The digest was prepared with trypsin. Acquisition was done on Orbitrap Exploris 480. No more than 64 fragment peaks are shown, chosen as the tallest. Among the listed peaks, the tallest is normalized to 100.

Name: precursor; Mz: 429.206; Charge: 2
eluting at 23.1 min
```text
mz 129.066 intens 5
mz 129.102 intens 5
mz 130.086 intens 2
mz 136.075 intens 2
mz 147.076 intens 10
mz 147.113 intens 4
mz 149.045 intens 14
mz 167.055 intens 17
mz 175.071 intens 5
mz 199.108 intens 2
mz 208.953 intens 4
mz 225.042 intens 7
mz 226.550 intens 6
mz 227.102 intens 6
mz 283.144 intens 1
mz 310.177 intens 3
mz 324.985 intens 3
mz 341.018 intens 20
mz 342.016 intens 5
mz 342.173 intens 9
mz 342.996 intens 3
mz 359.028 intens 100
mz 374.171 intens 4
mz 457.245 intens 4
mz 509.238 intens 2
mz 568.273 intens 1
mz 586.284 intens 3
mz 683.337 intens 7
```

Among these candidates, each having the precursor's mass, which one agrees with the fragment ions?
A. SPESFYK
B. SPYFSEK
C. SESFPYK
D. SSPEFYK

Selected: D, SSPEFYK.

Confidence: high, 99%
Peaks accounted for:
a2: 147.076
y5++: 342.173
y5: 683.337
y1-H2O: 129.102
b2: 175.071
y3: 457.245
y1: 147.113
y4: 586.284
y2: 310.177
y1-NH3: 130.086
immonium Y: 136.075
y4-H2O: 568.273